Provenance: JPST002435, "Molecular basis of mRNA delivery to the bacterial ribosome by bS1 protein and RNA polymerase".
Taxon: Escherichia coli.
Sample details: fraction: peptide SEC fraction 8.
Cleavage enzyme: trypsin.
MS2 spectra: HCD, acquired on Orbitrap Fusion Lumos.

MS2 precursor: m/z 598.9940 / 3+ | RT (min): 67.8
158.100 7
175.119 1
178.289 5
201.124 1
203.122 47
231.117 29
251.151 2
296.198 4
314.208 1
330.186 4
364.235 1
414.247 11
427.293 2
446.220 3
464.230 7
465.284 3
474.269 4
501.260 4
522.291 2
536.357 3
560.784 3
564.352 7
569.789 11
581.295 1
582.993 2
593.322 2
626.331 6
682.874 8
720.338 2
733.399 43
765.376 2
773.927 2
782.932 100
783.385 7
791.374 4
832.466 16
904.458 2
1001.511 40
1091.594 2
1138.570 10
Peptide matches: no confident match